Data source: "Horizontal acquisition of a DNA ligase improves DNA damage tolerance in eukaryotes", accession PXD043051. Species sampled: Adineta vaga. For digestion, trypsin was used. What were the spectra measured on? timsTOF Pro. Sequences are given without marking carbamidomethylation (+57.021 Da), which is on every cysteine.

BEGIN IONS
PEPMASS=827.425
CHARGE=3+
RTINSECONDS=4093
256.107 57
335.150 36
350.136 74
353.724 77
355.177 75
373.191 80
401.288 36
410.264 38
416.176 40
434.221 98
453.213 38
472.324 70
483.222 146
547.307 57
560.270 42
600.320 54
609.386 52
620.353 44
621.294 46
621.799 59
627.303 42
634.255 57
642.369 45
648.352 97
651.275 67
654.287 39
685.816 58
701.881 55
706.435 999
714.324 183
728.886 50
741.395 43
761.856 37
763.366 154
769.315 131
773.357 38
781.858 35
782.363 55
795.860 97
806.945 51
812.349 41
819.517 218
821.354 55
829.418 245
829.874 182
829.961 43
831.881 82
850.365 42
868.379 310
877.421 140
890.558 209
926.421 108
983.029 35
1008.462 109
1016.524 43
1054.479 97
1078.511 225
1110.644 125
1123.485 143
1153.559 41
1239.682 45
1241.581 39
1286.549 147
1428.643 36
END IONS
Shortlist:
* SGDGVTHDVPIYEGYALPHAILR - 99%
Formula: C112H170N30O34
Backbone bonds with an ion: 16 of 22
Precursor neutral mass: 2479.253 Da
Order not fixed by the main ion series: S1-V5, T6-H7
Peak identities: 401.288 -> y3+ +ILR | 472.324 -> y4+ +A | 609.386 -> y5+ +H | 706.435 -> y6+ +P | 353.724 -> y6++ | 819.517 -> y7+ +L | 410.264 -> y7++ | 890.558 -> y8+ +A | 1110.644 -> y10+ +GY | 1239.682 -> y11+ +E | 620.353 -> y11++ | 701.881 -> y12++ +Y | 806.945 -> y14++ +PI | 416.176 -> b5+ | 654.287 -> b7+ +TH | 769.315 -> b8+ +D | 868.379 -> b9+ +V | 483.222 -> b10++ +P | 1078.511 -> b11+ +I | 1241.581 -> b12+ +Y | 621.294 -> b12++ | 685.816 -> b13++ +E | 714.324 -> b14++ +G | 795.860 -> b15++ +Y | 1153.559 -> b22++ | 547.307 -> y10-NH3++ | 850.365 -> b9-H2O+ | 350.136 -> int YEG | 453.213 -> int VTHD | 560.270 -> int PIYEG | 621.799 -> b12++ 13C